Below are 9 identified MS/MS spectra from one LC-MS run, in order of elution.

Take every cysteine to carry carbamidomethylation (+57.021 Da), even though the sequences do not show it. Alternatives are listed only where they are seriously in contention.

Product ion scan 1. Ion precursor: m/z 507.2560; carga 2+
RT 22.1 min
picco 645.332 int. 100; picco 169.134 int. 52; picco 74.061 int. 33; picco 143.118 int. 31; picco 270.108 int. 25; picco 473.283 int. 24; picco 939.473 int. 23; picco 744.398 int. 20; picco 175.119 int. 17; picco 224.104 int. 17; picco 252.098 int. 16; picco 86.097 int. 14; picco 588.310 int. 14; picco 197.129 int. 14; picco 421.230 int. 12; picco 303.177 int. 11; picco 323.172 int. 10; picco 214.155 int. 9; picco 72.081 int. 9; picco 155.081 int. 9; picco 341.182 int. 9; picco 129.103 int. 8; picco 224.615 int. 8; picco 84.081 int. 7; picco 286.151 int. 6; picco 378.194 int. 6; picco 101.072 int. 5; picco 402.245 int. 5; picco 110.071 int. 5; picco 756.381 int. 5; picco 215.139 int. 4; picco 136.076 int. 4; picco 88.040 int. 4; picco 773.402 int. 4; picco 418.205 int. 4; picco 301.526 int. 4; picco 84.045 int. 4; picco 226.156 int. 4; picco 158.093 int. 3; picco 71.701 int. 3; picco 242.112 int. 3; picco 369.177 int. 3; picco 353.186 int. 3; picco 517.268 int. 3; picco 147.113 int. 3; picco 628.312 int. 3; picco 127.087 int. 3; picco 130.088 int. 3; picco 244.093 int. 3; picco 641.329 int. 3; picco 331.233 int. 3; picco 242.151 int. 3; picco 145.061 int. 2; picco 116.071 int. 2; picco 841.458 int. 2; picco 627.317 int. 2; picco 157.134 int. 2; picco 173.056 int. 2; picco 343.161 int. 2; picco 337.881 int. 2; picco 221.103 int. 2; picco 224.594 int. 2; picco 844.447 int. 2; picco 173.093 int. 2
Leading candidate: DGPVGDAVQR
P(correct): 99%
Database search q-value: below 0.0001; Measured neutral mass: 1012.497 Da
Peak identities: y1+ (175.119); y2+ (303.177); y3+ (402.245); y4+ (473.283); y5+ (588.310); y6+ (645.332); y6++ (323.172); y7+ (744.398); y8+ (841.458); y8++ (421.230); b2+ (173.056); b3+ (270.108); b4+ (369.177); y1-NH3+ (158.093); y2-NH3+ (286.151); y6-H2O+ (627.317); b3-H2O+ (252.098); a1+ (88.040); a2+ (145.061); a3+ (242.112); a4+ (341.182); int GP-CO (127.087); int GP (155.081); int PV-CO (169.134); int PV (197.129); int GDA (244.093); int VGDA (343.161); imm V (72.081); imm Q-NH3 (84.045); imm Q (101.072)

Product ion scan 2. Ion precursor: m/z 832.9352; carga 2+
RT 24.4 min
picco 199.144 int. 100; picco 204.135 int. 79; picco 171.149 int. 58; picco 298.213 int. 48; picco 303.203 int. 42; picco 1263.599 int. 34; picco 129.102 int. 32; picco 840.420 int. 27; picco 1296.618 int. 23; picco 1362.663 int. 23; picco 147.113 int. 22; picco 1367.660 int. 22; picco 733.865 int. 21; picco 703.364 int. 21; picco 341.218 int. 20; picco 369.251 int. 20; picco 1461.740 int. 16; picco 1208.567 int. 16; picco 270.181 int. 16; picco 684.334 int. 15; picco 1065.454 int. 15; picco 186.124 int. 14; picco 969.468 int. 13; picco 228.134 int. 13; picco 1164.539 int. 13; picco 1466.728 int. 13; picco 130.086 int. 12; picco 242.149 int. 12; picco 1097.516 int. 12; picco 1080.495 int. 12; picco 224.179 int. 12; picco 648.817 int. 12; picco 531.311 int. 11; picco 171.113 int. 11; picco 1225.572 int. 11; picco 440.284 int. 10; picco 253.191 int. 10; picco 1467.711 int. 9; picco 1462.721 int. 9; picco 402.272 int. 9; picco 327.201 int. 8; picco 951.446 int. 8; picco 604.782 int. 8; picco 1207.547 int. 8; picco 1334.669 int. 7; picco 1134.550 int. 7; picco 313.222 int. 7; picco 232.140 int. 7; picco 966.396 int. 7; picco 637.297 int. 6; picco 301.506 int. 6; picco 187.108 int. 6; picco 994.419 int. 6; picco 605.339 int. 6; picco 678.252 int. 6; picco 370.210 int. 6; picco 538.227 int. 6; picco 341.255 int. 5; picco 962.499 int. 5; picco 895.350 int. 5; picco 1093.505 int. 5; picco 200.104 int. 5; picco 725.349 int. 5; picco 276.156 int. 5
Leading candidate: VVVAAQQEHGDEVVGK
P(correct): 99%
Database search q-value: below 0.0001; From protein: DsbA family protein (OGH68_11995, A0ABY6I830); Measured neutral mass: 1663.856 Da
Peak identities: y1+ (147.113); y2+ (204.135); y3+ (303.203); y4+ (402.272); y5+ (531.311); y7+ (703.364); y8+ (840.420); y9+ (969.468); y10+ (1097.516); y11+ (1225.572); y12+ (1296.618); y12++ (648.817); y13+ (1367.660); y13++ (684.334); y14+ (1466.728); y14++ (733.865); b2+ (199.144); b3+ (298.213); b4+ (369.251); b5+ (440.284); b9+ (962.499); b11+ (1134.550); b12+ (1263.599); b13+ (1362.663); b14+ (1461.740); y1-H2O+ (129.102); y1-NH3+ (130.086); y2-H2O+ (186.124); y2-NH3+ (187.108); y9-H2O+ (951.446); y10-NH3+ (1080.495); y11-NH3+ (1208.567); y11-NH3++ (604.782); y14-NH3++ (725.349); a2+ (171.149); a4+ (341.255); a13+ (1334.669); int VA (171.113); int AQ (200.104); int VAA (242.149); int VVA (270.181); int VVAA (341.218); int VAAQ (370.210)

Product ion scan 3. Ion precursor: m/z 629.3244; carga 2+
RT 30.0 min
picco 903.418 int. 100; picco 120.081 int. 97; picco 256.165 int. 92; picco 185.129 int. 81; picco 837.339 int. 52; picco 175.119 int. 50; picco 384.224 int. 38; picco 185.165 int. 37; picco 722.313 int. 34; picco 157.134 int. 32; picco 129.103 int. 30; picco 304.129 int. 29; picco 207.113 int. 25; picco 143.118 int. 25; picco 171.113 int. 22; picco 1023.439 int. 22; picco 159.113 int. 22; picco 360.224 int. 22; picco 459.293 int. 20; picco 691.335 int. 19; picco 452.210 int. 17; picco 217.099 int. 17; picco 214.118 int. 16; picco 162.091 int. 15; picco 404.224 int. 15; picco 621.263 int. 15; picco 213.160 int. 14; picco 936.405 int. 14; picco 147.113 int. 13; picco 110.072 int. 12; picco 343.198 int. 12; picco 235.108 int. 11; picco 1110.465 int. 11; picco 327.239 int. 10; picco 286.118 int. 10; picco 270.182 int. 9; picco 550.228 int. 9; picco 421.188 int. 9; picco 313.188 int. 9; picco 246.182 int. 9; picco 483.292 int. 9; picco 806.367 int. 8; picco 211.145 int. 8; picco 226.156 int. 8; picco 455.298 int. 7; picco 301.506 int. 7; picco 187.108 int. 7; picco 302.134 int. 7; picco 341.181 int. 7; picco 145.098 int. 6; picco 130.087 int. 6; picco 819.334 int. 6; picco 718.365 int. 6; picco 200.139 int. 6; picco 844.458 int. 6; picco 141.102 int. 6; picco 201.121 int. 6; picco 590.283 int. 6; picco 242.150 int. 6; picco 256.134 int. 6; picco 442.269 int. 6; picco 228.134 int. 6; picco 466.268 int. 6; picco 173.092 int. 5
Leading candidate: ALAVPDTADQTR
P(correct): 99%
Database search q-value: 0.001; Measured neutral mass: 1256.634 Da
Peak identities: y1+ (175.119); y3+ (404.224); y5+ (590.283); y6+ (691.335); y7+ (806.367); y8+ (903.418); y8++ (452.210); b2+ (185.129); b3+ (256.165); a2+ (157.134)
Apparently also in the isolation window: FSSVDTAEMDR (2+), giving b2+ (235.108); y3+ (421.188); y4+ (550.228); y5+ (621.263); y6+ (722.313); y7+ (837.339); y8+ (936.405); y9+ (1023.439); y10+ (1110.465)

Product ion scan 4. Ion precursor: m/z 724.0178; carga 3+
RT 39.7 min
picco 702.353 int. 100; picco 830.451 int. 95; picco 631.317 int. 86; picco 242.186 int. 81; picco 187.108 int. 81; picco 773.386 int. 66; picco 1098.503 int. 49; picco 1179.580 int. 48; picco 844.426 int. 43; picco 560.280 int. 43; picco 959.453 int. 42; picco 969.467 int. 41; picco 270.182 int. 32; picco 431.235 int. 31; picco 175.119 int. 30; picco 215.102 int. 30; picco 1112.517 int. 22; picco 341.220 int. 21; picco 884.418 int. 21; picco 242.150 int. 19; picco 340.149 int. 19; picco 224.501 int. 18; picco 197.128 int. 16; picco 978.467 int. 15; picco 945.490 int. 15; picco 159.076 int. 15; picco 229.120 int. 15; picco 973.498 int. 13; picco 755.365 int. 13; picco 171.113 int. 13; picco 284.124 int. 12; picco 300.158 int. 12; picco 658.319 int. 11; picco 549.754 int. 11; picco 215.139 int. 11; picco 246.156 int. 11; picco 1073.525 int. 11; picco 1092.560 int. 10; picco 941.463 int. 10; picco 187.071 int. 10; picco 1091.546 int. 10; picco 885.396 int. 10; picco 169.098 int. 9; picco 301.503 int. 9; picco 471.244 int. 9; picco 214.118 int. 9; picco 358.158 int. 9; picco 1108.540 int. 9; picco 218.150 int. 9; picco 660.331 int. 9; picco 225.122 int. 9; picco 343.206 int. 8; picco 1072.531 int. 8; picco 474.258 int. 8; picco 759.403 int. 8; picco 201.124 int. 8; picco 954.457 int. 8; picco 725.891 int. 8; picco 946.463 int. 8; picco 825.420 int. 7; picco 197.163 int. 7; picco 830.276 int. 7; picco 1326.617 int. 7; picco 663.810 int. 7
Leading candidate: DVSAERDPVEIDAAAAENAAR
P(correct): 99%
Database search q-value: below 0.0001; Measured neutral mass: 2169.032 Da
Peak identities: y1+ (175.119); y2+ (246.156); y4+ (431.235); y5+ (560.280); y6+ (631.317); y7+ (702.353); y8+ (773.386); y9+ (844.426); y10+ (959.453); y11+ (1072.531); y19++ (978.467); b2+ (215.102); b6+ (658.319); b9+ (969.467); b10+ (1098.503); b10++ (549.754); b12+ (1326.617); b12++ (663.810); y8-H2O+ (755.365); b3-H2O+ (284.124); a2+ (187.108); a9+ (941.463); int SA (159.076); int DA (187.071); int PV (197.128); int VE-CO (201.124); int AAA (214.118); int VE (229.120); int EID-H2O (340.149); int EID (358.158); y11+ 13C (1073.525)

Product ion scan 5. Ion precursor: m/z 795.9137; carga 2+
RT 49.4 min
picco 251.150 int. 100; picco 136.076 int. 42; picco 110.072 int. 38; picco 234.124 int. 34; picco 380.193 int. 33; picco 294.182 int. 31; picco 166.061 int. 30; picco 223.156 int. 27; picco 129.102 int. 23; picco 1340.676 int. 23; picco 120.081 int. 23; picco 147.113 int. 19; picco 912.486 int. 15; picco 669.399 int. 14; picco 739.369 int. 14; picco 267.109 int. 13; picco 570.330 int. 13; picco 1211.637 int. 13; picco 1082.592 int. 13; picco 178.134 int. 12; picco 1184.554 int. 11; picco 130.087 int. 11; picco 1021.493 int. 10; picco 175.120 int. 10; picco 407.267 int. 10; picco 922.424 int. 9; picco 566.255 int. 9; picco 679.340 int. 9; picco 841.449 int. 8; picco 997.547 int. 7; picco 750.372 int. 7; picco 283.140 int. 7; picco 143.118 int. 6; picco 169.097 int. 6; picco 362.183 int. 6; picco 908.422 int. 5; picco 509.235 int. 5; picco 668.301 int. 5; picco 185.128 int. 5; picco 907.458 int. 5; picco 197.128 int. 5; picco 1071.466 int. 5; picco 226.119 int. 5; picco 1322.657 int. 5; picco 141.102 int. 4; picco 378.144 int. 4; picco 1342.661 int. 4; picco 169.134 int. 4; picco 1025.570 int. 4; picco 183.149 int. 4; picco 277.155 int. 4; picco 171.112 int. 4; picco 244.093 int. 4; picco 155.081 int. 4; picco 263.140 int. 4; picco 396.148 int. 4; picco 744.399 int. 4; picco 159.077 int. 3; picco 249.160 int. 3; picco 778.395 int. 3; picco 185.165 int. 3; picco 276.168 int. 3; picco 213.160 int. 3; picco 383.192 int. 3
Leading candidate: LHEEGIAGDVYLFK
P(correct): 99%
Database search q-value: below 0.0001; From protein: Pup--protein ligase (pafA, A0ABY6I4L8); Measured neutral mass: 1589.813 Da
Peak identities: y1+ (147.113); y2+ (294.182); y3+ (407.267); y4+ (570.330); y5+ (669.399); y7+ (841.449); y8+ (912.486); y9+ (1025.570); y10+ (1082.592); y11+ (1211.637); y12+ (1340.676); y13++ (739.369); b2+ (251.150); b3+ (380.193); b4+ (509.235); b5+ (566.255); b6+ (679.340); b7+ (750.372); b9+ (922.424); b10+ (1021.493); b11+ (1184.554); y1-H2O+ (129.102); y1-NH3+ (130.087); y2-H2O+ (276.168); y2-NH3+ (277.155); y12-H2O+ (1322.657); b3-H2O+ (362.183); a2+ (223.156); int GI-CO (143.118); int GI (171.112); int IA (185.128); int AGD (244.093); int VY (263.140); int HE (267.109); imm H (110.072); imm F (120.081); imm Y (136.076)

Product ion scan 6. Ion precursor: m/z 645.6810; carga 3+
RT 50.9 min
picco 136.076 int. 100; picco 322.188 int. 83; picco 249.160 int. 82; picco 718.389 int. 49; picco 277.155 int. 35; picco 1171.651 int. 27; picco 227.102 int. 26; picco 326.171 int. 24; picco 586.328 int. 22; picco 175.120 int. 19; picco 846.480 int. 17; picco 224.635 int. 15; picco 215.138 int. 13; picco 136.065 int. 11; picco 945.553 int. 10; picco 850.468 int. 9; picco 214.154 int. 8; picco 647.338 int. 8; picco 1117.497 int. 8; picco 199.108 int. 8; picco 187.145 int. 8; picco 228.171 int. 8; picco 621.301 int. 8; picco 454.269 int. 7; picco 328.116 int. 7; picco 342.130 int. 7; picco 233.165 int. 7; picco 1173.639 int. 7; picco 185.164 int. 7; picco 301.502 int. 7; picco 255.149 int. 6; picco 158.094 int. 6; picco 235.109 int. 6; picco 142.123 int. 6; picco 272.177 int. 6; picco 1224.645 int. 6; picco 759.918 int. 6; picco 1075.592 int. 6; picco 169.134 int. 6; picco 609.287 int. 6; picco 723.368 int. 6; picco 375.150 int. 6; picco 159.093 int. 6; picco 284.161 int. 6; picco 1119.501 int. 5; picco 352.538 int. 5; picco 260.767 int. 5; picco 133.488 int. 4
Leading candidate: LYLTSADPEVKPALDFR
P(correct): 90%
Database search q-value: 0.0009; From protein: GMC family oxidoreductase N-terminal domain-containing protein (OGH68_22450, A0ABY6IAR3); Measured neutral mass: 1934.021 Da
Peak identities: y1+ (175.120); y2+ (322.188); y6+ (718.389); y7+ (846.480); y8+ (945.553); y10+ (1171.651); y10++ (586.328); b2+ (277.155); y1-NH3+ (158.094); a2+ (249.160); int LT-CO (187.145); int PE-CO (199.108); int LT (215.138); int PE (227.102); int VK (228.171); int PEV (326.171); int DPE (342.130); int TSAD (375.150); int PEVK (454.269); imm Y (136.076)

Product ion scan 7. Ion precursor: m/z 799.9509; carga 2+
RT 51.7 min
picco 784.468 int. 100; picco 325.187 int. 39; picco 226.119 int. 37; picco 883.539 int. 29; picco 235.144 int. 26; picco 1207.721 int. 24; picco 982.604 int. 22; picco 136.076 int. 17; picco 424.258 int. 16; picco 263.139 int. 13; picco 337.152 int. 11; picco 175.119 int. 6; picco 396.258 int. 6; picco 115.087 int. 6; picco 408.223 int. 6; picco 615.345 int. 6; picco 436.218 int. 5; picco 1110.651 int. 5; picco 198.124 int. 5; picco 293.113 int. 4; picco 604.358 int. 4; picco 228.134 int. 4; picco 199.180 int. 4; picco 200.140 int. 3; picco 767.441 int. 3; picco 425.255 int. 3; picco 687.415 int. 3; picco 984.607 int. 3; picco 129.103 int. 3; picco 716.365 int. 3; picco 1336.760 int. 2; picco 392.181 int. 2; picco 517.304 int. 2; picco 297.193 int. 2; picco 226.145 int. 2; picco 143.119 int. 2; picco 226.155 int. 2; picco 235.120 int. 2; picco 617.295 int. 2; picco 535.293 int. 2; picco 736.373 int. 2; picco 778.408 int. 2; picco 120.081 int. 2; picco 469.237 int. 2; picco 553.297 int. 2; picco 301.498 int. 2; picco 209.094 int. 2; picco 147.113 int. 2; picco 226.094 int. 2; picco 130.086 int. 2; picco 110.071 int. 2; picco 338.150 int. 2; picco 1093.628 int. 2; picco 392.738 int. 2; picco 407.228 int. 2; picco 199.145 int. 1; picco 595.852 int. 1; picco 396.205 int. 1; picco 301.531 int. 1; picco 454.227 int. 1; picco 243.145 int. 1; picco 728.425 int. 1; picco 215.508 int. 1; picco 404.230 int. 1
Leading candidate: VYEPQVVPGLLQTR
P(correct): 99%
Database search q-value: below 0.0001; From protein: Helix-turn-helix domain-containing protein (OGH68_15385, A0ABY6I7K5); Measured neutral mass: 1597.887 Da
Peak identities: y1+ (175.119); y3+ (404.230); y4+ (517.304); y6+ (687.415); y7+ (784.468); y7++ (392.738); y8+ (883.539); y9+ (982.604); y10+ (1110.651); y11+ (1207.721); y11++ (604.358); y12+ (1336.760); b2+ (263.139); b3+ (392.181); b5+ (617.295); b6+ (716.365); y7-NH3+ (767.441); y10-NH3+ (1093.628); y11-NH3++ (595.852); a2+ (235.144); int PQ-CO (198.124); int VV (199.145); int QV-CO (200.140); int PQ (226.119); int QV (228.134); int YE (293.113); int PQV (325.187); int PQVV (424.258); int EPQV (454.227); imm Y (136.076)

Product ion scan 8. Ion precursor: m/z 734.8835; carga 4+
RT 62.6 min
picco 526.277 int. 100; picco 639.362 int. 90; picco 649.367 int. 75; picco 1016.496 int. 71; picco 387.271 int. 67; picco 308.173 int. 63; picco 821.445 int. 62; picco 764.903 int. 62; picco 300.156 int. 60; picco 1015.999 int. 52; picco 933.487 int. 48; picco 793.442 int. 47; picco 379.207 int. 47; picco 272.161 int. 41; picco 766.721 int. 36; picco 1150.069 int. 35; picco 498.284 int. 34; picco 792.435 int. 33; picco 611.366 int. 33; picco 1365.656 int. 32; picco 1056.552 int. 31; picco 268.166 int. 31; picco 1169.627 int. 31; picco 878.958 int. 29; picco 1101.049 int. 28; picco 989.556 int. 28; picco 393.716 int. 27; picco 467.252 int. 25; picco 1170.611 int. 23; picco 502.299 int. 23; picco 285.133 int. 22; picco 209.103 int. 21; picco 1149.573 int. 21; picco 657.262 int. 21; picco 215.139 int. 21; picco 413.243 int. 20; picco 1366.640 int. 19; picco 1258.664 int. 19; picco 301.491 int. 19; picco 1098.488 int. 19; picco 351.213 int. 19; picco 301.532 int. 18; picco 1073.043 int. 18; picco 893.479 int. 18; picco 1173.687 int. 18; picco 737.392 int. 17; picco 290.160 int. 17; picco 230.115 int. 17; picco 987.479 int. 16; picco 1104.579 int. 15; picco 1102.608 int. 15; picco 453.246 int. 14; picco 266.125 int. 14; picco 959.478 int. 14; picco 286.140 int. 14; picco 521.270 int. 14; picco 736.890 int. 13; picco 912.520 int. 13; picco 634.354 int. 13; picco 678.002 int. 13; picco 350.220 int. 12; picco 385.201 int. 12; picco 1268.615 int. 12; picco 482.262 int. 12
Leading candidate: LGHAFIPGLGGCDIGGRPIDFHFDVLR
P(correct): 99%
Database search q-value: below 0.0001; From protein: UDP-N-acetylglucosamine 1-carboxyvinyltransferase (murA, A0ABY6I958); Measured neutral mass: 2935.505 Da
Peak identities: y3+ (387.271); y4+ (502.299); y5+ (649.367); y6++ (393.716); y7+ (933.487); y7++ (467.252); y10+ (1258.664); y13++ (764.903); y14++ (821.445); y15++ (878.958); y17++ (987.479); y18++ (1015.999); y20++ (1101.049); y21++ (1149.573); y21+++ (766.721); b3+ (308.173); b4+ (379.207); b5+ (526.277); b6+ (639.362); b8+ (793.442); y6-NH3++ (385.201); b3-H2O+ (290.160); a4+ (351.213); a5+ (498.284); a6+ (611.366); int HA (209.103); int GHA (266.125); int IPG (268.166); int FH (285.133); int DIG (286.140); y18++ 13C (1016.496); y21++ 13C (1150.069)

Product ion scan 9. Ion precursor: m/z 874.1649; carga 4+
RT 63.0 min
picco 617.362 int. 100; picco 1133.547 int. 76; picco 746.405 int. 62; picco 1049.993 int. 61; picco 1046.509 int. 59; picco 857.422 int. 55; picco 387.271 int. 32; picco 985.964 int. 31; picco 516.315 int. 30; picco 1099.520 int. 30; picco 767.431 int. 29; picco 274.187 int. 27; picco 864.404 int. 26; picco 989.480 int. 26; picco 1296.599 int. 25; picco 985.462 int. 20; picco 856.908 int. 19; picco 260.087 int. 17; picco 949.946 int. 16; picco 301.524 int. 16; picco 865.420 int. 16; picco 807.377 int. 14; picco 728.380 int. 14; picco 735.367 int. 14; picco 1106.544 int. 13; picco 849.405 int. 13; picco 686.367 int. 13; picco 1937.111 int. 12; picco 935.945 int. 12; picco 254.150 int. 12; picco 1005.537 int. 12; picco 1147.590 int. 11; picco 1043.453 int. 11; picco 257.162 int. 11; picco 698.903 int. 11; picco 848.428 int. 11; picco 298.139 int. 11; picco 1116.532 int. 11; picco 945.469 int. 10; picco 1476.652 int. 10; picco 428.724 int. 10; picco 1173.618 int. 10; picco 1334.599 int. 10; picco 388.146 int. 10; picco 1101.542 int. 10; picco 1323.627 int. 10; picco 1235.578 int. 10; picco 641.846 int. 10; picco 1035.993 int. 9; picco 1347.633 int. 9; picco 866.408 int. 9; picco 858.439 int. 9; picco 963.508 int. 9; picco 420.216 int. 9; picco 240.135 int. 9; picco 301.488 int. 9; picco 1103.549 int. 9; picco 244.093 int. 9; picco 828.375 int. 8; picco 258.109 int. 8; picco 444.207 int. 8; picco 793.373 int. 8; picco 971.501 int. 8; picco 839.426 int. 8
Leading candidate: DLSQKYEPSEAVEHVWAEVYSGDQETELVR
P(correct): 99%
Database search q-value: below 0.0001; Measured neutral mass: 3492.630 Da
Peak identities: y2+ (274.187); y3+ (387.271); y4+ (516.315); y5+ (617.362); y6+ (746.405); y8+ (989.480); y9+ (1046.509); y10+ (1133.547); y11+ (1296.599); b4+ (444.207); b6+ (735.367); b7+ (864.404); b12+ (1347.633); b14++ (807.377); b15++ (856.908); b16++ (949.946); b17++ (985.462); b18++ (1049.993); b19++ (1099.520); y2-NH3+ (257.162); y6-H2O+ (728.380); y7-NH3+ (857.422); y7-H2O++ (428.724); y10-NH3+ (1116.532); b3-H2O+ (298.139); int DQ (244.093); int QE (258.109); int SGD (260.087); int SGDQ (388.146); b17++ 13C (985.964)

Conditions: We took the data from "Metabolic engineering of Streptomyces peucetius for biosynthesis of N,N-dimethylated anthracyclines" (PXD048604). The sample derives from Streptomyces peucetius subsp. caesius. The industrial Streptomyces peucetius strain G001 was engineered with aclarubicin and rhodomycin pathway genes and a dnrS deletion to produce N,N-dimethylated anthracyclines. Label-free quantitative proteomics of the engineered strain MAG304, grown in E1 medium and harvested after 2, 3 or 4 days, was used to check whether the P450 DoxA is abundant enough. Biomass lysed in SDS buffer, chloroform-methanol precipitation, RapiGest, DTT/iodoacetamide, trypsin digestion, StageTip C18 desalting; nanoLC (HSS T3 C18) on Q Exactive HF, positive DDA, MaxQuant LFQ. Protein cleavage by trypsin. Acquisition: HCD on Q Exactive HF.